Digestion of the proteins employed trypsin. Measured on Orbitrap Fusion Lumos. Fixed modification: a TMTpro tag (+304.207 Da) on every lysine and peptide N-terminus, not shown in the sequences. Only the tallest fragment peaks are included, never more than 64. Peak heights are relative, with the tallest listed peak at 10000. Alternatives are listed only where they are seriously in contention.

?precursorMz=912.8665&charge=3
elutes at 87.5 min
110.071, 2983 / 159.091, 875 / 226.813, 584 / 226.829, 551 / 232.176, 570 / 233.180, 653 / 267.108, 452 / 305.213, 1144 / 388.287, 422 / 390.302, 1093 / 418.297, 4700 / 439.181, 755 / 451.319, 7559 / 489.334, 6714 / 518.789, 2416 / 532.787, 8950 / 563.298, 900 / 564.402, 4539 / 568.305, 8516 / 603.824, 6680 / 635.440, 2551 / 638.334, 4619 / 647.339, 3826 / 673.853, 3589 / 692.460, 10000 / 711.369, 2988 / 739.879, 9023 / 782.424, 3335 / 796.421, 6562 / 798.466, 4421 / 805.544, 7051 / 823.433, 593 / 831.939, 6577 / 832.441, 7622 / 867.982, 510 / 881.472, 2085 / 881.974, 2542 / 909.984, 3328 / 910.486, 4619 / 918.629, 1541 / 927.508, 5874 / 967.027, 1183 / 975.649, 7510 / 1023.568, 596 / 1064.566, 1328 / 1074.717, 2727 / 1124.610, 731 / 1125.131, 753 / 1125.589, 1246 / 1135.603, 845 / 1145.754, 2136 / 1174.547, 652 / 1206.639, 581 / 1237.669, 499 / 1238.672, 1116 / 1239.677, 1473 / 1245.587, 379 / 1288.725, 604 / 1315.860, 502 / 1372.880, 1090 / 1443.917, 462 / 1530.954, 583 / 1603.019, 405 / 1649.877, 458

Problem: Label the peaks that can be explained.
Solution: 451.319: y1, 564.402: y2, 635.440: y3, 692.460: y4, 805.544: y5, 918.629: y6, 975.649: y7, 1074.717: y8, 1145.754: y9, 1315.860: y11, 1372.880: y12, 1443.917: y13, 1530.954: y14, 418.297: b1, 489.334: b2, 798.466: b5, 927.508: b6, 1064.566: b7, 532.787: b7²⁺, 1135.603: b8, 568.305: b8²⁺, 1206.639: b9, 603.824: b9²⁺, 647.339: b10²⁺, 711.369: b12²⁺, 739.879: b13²⁺, 796.421: b14²⁺, 831.939: b15²⁺, 881.472: b16²⁺, 909.984: b17²⁺, 638.334: b10-H2O²⁺, 673.853: b11-H2O²⁺, 390.302: a1, 267.108: int(EH), 439.181: int(PPDE), 110.071: Imm-H, 305.213: cleaved tag, 832.441: b15²⁺ iso1, 881.974: b16²⁺ iso1, 910.486: b17²⁺ iso1

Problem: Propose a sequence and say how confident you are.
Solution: IAPPDEHAASAGGLAVGILGALK - almost certain

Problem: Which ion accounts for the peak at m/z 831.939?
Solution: m/z 831.939 is assigned as b15²⁺, that is, the first 15 residues (IAPPDEHAASAGGLA), charge 2+.